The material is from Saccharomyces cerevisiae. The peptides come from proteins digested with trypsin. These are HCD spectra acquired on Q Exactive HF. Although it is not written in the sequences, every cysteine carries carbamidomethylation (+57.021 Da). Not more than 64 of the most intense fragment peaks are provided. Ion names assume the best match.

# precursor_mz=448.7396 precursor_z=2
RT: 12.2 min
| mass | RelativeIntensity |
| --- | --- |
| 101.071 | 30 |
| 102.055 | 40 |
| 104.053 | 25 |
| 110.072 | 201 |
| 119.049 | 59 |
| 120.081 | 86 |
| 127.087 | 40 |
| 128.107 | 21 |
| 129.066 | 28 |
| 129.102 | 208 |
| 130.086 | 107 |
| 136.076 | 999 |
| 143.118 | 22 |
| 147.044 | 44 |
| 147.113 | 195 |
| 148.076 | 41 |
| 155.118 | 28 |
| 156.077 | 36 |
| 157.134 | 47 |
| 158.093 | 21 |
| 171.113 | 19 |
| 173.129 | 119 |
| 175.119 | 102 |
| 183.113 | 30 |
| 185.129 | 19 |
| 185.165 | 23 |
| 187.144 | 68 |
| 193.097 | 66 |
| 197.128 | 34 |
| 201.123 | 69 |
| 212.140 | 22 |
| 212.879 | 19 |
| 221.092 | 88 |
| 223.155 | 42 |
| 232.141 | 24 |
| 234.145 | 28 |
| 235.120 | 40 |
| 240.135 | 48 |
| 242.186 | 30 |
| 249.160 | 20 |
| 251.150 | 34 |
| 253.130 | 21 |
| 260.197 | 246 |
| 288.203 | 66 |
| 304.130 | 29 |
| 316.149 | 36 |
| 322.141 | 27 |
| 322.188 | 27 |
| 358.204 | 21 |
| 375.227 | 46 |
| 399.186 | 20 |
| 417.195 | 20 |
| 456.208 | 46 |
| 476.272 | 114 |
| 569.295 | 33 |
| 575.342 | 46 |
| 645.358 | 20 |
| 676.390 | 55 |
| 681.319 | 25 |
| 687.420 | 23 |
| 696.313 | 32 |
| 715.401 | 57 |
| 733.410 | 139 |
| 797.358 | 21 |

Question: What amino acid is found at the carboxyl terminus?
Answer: Lysine (K)

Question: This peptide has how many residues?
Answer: The peptide has 8 residues.

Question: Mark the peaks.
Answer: 147.11 is y1 +K; 260.20 is y2 +L; 375.23 is y3 +D; 476.27 is y4 +T; 575.34 is y5 +V; 676.39 is y6 +T; 733.41 is y7 +G; 221.09 is b2 +YG; 322.14 is b3 +T; 129.10 is y1-18; 130.09 is y1-17; 242.19 is y2-18; 715.40 is y7-18; 304.13 is b3-18; 193.10 is a2; 173.13 is internal TV-28; 183.11 is internal TV-18; 201.12 is internal TV; 316.15 is internal VTD; 417.20 is internal TVTD; 136.08 is Imm-Y

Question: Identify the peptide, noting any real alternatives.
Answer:
1. YGTVTDLK 0.99

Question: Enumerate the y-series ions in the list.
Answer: y1, y2, y3, y4, y5, y6 and y7.